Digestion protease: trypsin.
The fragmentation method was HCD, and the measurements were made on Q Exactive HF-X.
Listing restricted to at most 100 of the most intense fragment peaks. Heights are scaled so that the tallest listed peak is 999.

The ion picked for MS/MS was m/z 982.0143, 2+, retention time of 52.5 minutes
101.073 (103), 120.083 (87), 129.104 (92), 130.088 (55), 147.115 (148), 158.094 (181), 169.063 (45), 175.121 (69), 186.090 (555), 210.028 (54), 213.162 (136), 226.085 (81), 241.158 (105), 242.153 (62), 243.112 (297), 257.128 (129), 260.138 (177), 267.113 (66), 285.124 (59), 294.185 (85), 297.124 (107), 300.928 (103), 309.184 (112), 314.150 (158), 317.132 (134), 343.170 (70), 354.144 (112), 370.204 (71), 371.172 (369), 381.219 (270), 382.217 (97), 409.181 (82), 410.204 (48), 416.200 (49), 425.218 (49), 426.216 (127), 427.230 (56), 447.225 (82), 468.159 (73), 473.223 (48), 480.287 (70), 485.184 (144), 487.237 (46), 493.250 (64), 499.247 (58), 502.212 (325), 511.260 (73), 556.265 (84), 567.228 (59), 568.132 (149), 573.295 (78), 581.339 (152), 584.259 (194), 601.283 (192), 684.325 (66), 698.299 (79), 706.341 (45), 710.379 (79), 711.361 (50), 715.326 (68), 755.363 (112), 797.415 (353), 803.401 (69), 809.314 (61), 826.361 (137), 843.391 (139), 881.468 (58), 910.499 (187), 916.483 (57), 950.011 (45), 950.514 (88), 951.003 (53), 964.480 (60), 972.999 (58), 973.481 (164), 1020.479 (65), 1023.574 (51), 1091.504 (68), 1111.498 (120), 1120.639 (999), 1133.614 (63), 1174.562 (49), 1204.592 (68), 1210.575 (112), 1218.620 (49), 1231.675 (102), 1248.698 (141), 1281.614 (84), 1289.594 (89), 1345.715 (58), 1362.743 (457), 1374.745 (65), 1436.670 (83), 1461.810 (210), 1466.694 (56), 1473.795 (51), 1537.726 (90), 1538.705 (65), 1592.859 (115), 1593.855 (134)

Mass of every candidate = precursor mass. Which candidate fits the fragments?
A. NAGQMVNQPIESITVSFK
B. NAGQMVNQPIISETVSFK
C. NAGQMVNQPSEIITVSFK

B, which is NAGQMVNQPIISETVSFK. Matched b and y fragment ions: 19 for A, 21 for B and 18 for C.

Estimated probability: 99%
What each peak is: 147.115 (y1), 294.185 (y2), 381.219 (y3), 480.287 (y4), 581.339 (y5), 710.379 (y6), 797.415 (y7), 910.499 (y8), 1023.574 (y9), 1120.639 (y10), 1248.698 (y11), 1362.743 (y12), 1461.810 (y13), 1592.859 (y14), 186.090 (b2), 243.112 (b3), 371.172 (b4), 502.212 (b5), 601.283 (b6), 715.326 (b7), 843.391 (b8), 129.104 (y1-H2O), 130.088 (y1-NH3), 1231.675 (y11-NH3), 1345.715 (y12-NH3), 916.483 (y17-NH3^2+), 169.063 (b2-NH3), 226.085 (b3-NH3), 354.144 (b4-NH3), 485.184 (b5-NH3), 584.259 (b6-NH3), 698.299 (b7-NH3), 826.361 (b8-NH3), 158.094 (a2), 972.999 (precursor-H2O^2+), 257.128 (int AGQ), 317.132 (int GQM), 416.200 (int GQMV), 473.223 (int QMVN), 101.073 (Q immonium), 120.083 (F immonium), 1593.855 (y14 M+1)
Likely co-fragmented peptide: QNALTFDEELNLEDNAK [z=2] - 314.150 (b3), 447.225 (y4), 803.401 (y7), 1289.594 (y11), 1436.670 (y12), 1537.726 (y13)